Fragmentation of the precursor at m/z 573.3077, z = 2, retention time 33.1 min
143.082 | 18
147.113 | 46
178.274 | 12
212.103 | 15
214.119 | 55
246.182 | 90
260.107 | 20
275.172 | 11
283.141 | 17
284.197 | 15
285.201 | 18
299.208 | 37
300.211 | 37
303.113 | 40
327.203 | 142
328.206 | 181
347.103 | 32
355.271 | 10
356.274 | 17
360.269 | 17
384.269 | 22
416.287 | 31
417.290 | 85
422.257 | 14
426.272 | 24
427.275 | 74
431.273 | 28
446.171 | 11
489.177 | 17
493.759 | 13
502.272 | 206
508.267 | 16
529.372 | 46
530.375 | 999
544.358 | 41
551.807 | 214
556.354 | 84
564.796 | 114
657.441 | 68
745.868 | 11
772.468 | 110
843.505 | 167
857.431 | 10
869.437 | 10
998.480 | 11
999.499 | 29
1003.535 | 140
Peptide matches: {"(carb)-VC(cam)ADLIRGAK": "85%"}
Modifications: carbamylation on the N-terminus and carbamidomethylation on C2
Chemical formula: C47H84N16O15S
Calculated mass: 1144.6023 Da
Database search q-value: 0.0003
Order not shown by the fragments: G8-A9
Fragment matches:
m/z 502.272: y9²⁺
m/z 843.505: y8
m/z 1003.535: y9
m/z 564.796: p-NH3²⁺
m/z 772.468: y7
m/z 657.441: y6
m/z 147.113: y1
m/z 544.358: y5
m/z 303.113: b2
m/z 347.103: int(C(cam)AD)
m/z 999.499: b9
m/z 431.273: y4
m/z 143.082: b1
m/z 489.177: b4
m/z 422.257: y8²⁺
m/z 493.759: y9-NH3²⁺
m/z 275.172: y3

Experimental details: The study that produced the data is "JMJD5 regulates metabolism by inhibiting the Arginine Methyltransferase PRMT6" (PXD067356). The study covers Homo sapiens and Mus musculus. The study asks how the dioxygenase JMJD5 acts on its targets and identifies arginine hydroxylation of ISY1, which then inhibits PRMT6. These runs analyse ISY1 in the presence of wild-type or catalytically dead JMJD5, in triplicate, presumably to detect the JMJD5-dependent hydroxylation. The peptides come from proteins digested with trypsin. The mass spectrometer used was Orbitrap Fusion Lumos, with HCD as the fragmentation method.